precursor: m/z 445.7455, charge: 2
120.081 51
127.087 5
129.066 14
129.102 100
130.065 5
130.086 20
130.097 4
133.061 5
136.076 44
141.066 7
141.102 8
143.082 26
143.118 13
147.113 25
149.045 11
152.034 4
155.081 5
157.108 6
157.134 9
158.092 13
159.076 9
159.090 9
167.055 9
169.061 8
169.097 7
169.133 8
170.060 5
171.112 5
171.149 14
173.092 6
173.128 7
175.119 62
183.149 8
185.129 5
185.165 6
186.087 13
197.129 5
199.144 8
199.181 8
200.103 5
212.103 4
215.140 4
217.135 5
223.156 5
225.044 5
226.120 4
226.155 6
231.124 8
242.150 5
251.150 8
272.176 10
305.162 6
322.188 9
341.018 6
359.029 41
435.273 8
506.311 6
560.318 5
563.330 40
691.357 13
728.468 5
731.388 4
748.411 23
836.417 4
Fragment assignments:
- y1 +R, 175.119
- y2 +F, 322.188
- y3 +L, 435.273
- y4 +A, 506.311
- y5 +G, 563.330
- y7 +GQ, 748.411
- b2 +AA, 143.082
- b3 +G, 200.103
- y1-18, 157.108
- y1-17, 158.092
- y2-17, 305.162
- y7-17, 731.388
- int GAL, 242.150
- immonium F, 120.081
Peptide: AAGQGALFR - confident
PTMs: none
Explained intensity: 32%
Bonds covered: 7 of 8
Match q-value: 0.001
Order not fixed by the main ion series: none

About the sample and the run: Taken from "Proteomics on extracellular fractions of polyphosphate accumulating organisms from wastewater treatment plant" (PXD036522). Freeze-dried biomass EPS extracted in 0.1 M NaOH at 80 °C, dialysed; bead beating in B-PER/TEAB, acetone precipitation, DTT/IAA, trypsin, Oasis HLB cleanup; label-free DDA shotgun proteomics on EASY nLC 1200 with Q Exactive Plus. Recorded for this sample: organism: polyphosphate accumulating organism enrichment (Ca. Accumulibacter, Dechloromonas); material: extracellular polymeric substances of enrichment biomass; treatment: 13C-acetate labelling; medium: mineral medium with acetate and yeast extract; setting: anaerobic-aerobic sequencing batch reactor, end of aerobic phase; extract: alkaline EPS extraction (0.1 M NaOH, 80 °C). Digest: trypsin. Precursor fragmentation: HCD.